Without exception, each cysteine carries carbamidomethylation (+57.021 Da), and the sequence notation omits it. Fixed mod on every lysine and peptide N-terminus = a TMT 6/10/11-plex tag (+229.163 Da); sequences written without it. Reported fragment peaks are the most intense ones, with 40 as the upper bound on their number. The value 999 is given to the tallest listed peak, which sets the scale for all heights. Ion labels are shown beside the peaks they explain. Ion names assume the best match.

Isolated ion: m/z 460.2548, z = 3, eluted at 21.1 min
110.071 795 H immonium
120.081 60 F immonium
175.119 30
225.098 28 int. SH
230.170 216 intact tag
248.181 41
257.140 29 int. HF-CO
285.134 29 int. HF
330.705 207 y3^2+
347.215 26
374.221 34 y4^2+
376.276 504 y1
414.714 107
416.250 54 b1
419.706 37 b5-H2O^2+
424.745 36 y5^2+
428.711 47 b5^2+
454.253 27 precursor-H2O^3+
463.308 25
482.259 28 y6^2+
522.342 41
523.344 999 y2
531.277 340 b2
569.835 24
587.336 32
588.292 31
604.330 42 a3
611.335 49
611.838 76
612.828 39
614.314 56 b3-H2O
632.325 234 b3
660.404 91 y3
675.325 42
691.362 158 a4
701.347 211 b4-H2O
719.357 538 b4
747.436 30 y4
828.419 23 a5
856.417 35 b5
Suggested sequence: WDTSHFK
Posterior probability: 99%
Other candidates: none found
Molecular formula: C59[13C]8H97N13[15N]2O16; Monoisotopic mass: 1377.7447 Da; Precursor mass error: -1.5 ppm; Matched intensity: 90%; Bonds covered: 6 of 6; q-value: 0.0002; Order taken from the database: none

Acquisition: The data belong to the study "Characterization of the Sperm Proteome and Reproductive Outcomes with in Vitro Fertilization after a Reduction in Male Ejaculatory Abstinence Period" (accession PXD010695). The sample analysed here came from Homo sapiens. Sample conditions: material: sperm from semen; clinical group: normal. Proteins were subjected to digestion with trypsin. Measured on Orbitrap Fusion (HCD).